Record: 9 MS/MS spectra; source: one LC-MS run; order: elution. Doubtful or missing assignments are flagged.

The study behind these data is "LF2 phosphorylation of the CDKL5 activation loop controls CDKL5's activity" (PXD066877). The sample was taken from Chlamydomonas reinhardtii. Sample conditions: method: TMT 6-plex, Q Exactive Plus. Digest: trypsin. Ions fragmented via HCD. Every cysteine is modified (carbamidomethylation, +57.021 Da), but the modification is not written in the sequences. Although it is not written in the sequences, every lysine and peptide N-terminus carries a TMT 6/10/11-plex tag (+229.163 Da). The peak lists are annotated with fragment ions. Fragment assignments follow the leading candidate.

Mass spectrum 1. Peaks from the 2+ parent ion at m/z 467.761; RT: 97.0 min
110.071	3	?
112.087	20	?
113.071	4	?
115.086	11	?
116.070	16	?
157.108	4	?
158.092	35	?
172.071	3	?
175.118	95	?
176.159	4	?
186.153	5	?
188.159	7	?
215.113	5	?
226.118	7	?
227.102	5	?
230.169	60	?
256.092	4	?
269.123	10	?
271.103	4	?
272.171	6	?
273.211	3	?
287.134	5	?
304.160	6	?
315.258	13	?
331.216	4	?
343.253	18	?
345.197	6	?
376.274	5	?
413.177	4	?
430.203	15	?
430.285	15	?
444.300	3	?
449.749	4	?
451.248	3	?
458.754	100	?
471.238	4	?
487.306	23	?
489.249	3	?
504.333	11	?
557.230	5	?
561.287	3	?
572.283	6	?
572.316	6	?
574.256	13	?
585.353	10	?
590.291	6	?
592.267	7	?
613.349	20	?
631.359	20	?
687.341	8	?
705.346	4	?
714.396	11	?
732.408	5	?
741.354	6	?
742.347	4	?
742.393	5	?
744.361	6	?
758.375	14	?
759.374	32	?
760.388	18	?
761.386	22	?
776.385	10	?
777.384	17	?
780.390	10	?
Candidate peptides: no peptide assigned

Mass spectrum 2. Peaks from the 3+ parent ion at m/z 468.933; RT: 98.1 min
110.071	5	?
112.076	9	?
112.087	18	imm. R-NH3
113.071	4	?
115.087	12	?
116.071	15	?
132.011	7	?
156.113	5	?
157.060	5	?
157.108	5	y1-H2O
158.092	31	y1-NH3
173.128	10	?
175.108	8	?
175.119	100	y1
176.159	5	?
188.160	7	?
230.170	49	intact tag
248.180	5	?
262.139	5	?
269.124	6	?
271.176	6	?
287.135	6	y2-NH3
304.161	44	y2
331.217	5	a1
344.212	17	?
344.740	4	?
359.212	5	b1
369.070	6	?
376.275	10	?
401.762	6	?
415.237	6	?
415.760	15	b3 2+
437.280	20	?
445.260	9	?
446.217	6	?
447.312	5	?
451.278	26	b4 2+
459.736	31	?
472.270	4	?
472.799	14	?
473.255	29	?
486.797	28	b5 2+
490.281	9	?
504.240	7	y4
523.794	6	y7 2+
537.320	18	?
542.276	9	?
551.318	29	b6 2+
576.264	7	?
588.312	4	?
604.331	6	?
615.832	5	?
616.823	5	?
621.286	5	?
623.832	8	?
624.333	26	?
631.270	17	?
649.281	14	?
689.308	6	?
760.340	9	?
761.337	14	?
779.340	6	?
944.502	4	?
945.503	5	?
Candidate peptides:
  EKNAAEER [0.95]
Modified residues: only the fixed ones; Matched intensity: 45%

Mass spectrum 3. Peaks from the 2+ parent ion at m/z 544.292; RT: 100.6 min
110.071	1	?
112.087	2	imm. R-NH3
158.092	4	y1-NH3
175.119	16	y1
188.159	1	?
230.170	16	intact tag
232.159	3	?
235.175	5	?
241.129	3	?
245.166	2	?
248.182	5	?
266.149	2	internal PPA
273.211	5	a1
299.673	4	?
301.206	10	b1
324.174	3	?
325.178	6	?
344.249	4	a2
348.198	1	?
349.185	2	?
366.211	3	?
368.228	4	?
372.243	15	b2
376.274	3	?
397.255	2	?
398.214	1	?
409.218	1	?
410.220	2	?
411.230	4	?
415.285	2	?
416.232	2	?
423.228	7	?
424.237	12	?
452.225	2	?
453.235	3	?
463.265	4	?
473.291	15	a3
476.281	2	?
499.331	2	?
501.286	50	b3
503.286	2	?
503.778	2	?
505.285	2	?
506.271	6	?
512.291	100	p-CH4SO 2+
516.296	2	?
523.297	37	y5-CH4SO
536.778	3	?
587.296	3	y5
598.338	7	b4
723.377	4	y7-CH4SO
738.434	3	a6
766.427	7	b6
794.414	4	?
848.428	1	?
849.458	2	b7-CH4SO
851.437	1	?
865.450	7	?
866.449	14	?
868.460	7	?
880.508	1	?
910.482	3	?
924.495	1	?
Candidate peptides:
  AAEPPAM[Oxidation]R [0.75]

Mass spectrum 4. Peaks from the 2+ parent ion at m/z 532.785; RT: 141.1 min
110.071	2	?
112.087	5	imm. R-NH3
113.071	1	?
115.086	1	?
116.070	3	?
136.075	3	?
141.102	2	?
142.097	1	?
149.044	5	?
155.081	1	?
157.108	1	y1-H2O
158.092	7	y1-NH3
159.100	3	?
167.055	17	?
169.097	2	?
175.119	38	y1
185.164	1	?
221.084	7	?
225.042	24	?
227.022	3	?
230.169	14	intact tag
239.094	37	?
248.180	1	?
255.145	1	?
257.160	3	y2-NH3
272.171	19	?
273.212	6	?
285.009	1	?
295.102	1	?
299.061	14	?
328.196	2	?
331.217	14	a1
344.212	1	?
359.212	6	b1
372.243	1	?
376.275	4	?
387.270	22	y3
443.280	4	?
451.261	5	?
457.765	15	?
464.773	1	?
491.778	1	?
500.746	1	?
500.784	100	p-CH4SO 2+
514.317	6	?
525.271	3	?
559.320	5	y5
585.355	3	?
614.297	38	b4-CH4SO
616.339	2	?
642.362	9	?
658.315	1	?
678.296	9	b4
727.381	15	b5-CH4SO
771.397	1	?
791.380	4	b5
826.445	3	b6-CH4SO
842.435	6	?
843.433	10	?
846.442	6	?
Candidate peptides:
  EM[Oxidation]GDLVR [0.80]

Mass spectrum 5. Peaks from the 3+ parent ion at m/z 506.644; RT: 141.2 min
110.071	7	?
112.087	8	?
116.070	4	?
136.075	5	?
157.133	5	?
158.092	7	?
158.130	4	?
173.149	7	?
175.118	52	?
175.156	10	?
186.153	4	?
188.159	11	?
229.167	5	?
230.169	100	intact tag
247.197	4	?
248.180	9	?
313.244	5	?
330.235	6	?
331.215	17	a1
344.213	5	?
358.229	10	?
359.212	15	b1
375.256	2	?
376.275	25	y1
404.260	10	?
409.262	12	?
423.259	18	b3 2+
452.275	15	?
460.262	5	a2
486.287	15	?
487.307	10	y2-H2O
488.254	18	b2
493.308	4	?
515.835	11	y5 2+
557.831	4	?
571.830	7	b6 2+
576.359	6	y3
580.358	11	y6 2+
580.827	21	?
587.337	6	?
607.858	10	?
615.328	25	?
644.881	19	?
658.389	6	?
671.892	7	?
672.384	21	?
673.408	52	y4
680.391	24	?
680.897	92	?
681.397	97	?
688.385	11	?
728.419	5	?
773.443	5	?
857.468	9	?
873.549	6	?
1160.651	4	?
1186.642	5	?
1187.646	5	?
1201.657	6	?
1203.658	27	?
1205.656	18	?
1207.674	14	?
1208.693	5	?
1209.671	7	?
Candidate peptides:
  EEKPAEK [0.80]

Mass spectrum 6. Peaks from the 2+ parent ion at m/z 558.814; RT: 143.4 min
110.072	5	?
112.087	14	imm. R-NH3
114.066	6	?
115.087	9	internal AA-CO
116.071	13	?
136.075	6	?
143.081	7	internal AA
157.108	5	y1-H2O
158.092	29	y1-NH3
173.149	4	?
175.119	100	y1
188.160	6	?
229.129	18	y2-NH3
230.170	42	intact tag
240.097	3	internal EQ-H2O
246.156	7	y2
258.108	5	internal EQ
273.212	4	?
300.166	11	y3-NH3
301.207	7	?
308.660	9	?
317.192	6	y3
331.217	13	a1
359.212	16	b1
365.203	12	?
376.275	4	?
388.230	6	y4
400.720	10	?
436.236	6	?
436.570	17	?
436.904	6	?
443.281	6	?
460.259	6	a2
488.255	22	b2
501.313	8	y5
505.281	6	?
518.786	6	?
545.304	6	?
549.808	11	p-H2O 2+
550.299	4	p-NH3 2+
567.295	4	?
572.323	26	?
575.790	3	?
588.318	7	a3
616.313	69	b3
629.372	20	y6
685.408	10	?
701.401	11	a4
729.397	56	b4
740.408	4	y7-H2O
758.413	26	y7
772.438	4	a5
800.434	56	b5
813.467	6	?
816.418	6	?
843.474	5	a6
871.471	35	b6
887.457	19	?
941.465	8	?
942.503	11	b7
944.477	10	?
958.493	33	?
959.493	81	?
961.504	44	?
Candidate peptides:
  EEQLAAAR [0.98]
Modified residues: only the fixed ones; Matched intensity: 62%

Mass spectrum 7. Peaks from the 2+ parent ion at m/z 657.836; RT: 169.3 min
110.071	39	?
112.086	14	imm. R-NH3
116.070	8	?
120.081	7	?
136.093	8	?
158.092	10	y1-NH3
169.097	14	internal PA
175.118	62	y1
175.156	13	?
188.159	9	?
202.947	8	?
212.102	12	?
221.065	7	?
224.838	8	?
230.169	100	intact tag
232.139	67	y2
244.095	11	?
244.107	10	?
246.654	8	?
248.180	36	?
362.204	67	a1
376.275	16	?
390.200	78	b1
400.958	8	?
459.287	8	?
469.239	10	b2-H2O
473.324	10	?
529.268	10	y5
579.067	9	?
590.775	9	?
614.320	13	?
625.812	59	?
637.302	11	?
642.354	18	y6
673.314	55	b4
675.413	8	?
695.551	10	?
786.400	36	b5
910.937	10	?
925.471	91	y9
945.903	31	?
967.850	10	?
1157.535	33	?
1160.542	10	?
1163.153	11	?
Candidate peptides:
  CPGELPAEGR [0.70]

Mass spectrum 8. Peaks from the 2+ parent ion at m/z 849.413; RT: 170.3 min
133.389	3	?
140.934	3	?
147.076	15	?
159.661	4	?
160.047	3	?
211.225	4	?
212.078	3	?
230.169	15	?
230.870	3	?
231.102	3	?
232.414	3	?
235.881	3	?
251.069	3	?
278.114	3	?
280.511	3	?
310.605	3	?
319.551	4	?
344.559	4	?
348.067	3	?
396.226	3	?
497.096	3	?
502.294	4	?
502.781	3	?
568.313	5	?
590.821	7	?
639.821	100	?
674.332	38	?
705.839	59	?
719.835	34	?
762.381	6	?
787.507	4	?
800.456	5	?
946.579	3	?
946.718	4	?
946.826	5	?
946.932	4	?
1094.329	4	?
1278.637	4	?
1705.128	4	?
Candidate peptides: unassigned

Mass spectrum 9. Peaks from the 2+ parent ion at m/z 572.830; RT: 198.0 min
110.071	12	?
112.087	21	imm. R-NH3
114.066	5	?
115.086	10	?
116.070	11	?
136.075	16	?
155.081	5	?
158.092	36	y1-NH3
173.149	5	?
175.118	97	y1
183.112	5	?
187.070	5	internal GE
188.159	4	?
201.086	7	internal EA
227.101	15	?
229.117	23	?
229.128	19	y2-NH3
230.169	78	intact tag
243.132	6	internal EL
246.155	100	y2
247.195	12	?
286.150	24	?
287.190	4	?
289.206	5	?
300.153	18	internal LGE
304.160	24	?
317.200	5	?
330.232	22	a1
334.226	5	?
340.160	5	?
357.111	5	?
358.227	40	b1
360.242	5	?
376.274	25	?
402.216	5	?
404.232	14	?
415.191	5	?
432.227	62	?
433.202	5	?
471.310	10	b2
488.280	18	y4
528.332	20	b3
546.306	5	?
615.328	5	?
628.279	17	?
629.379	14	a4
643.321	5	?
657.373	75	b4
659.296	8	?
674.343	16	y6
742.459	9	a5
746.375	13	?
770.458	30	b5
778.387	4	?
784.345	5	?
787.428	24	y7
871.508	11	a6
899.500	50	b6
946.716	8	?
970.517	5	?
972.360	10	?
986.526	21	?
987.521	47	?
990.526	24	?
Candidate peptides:
  QLGELEAR [0.90]
Modified residues: only the fixed ones; Matched intensity: 59%